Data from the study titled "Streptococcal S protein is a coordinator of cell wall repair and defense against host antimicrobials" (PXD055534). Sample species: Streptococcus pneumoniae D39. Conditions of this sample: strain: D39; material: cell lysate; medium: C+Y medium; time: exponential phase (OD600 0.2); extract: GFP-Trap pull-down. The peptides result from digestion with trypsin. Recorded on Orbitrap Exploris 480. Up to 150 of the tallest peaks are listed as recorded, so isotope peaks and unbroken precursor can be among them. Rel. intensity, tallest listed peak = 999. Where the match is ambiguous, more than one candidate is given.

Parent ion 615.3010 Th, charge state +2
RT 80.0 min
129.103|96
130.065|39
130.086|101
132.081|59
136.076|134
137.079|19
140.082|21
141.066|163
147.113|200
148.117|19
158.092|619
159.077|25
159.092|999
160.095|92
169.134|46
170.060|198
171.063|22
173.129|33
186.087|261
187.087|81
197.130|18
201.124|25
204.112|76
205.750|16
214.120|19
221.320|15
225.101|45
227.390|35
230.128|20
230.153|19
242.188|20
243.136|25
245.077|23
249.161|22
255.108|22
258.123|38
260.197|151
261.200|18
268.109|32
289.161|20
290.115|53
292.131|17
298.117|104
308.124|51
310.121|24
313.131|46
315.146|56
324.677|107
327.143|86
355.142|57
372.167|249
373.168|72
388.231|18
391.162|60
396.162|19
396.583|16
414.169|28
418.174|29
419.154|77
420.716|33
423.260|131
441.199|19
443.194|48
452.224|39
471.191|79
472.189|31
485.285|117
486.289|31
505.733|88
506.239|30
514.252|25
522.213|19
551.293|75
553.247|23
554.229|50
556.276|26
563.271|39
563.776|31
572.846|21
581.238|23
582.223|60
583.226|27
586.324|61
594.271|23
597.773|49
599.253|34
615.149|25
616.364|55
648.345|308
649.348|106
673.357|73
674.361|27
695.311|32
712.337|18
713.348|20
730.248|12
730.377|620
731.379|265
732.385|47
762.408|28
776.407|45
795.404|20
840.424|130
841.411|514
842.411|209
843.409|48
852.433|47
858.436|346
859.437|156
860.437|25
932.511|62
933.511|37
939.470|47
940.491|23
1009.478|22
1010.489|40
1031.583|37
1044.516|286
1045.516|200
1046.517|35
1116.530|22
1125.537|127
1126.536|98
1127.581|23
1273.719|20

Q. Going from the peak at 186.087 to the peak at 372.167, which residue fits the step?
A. Delta = 186.080; match: tryptophan (W) (residue mass 186.079).

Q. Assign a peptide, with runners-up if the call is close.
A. NAWQGSYYLK
Estimated confidence: 99%
Runners-up: nothing close

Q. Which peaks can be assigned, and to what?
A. y1-H2O at 129.103, y1-NH3 at 130.086, immonium Y at 136.076, immonium Y M+1 at 137.079, y1 at 147.113, y1 M+1 at 148.117, a2 at 158.092, immonium W at 159.092, immonium W M+1 at 160.095, b2 at 186.087, internal AW-CO at 230.128, y2-H2O at 242.188, internal AW at 258.123, y2 at 260.197, y2 M+1 at 261.200, internal GSY-H2O at 290.115, internal GSY at 308.124, internal WQ at 315.146, b3-NH3 at 355.142, b3 at 372.167, b3 M+1 at 373.168, internal SYY at 414.169, y7-H2O^2 at 420.716, y3 at 423.260, internal GSYY at 471.191, y8-NH3^2 at 514.252, y4 at 586.324, y5 at 673.357, y5 M+1 at 674.361, y6-NH3 at 713.348, y6 at 730.377, y6 M+1 at 731.379, y6 M+2 at 732.385, y7-H2O at 840.424, y7-NH3 at 841.411, y7-NH3 M+1 at 842.411, y7-NH3 M+2 at 843.409, y7 at 858.436, y7 M+1 at 859.437, y7 M+2 at 860.437, y8 at 1044.516, y8 M+1 at 1045.516, y8 M+2 at 1046.517

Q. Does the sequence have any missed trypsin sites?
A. No missed sites.